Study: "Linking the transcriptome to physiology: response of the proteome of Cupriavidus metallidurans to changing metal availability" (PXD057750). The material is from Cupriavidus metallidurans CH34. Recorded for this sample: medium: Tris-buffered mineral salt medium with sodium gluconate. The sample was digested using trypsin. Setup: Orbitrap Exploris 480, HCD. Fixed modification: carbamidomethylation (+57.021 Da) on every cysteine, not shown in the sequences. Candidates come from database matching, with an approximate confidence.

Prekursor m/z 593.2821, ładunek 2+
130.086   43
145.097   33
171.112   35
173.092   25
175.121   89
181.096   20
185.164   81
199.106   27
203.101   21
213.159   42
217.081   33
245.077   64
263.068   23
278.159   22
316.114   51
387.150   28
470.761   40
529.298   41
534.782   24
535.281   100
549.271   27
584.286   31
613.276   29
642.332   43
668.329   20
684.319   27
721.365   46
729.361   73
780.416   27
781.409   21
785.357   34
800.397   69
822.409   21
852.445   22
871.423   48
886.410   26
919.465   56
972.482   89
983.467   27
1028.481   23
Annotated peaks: y1 at 175.121 | y5 at 613.276 | y6 at 684.319 | y7 at 785.357 | y8 at 886.410 | y9 at 983.467 | b2 at 203.101 | y7-CH4SO at 721.365 | y8-CH4SO at 822.409 | y9-CH4SO at 919.465 | parent-H2O^2+ at 584.286
Matches: {"TTPTTAYGAM(+15.99)R": 0.99}
Error: +0.1 ppm | Intensity explained: 25% | Stretches of unproven order: Y7-M10